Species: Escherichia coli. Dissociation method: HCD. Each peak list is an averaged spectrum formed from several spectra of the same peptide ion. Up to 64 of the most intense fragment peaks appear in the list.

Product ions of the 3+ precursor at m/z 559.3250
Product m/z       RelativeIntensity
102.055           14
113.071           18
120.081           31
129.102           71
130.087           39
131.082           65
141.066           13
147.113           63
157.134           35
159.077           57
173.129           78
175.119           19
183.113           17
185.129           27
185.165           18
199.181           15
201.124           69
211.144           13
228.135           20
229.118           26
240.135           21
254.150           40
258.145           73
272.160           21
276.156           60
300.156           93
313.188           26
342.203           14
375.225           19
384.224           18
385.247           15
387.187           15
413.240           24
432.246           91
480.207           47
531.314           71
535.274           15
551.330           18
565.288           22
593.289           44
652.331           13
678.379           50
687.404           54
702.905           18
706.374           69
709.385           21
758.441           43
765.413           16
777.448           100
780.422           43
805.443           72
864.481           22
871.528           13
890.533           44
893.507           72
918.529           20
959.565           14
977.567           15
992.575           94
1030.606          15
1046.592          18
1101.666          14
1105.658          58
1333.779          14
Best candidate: ASLADIIVLAGVVGVEK, carrying a sodium ion in place of a proton (+21.982 Da) at an undetermined site (99%)
Protein: Catalase-peroxidase (katG, P13029); Protein positions: 523-539; Taxon: Escherichia coli
Annotated peaks:
777.448 a_8
432.246 y_4
173.129 int SL-CO
258.145 y_2-H2O
805.443 b_8
531.314 y_5
129.102 y_1-H2O
201.124 int SL
706.374 b_7
131.082 a_2
147.113 y_1
276.156 y_2
159.077 b_2
687.404 y_7
678.379 a_7
480.207 b_5
890.533 a_9
593.289 b_6
758.441 y_8
254.150 b_3-H2O
130.087 y_1-NH3
157.134 int LA-CO
185.129 int LA
313.188 int GVVG
229.118 int VE
565.288 a_6
272.160 b_3
228.135 int AGV
918.529 b_9
375.225 y_3
1046.592 b_11
702.905 y_14 2+
183.113 int SL-H2O
102.055 Imm-E
1333.779 y_13
871.528 y_9
141.066 b_2-H2O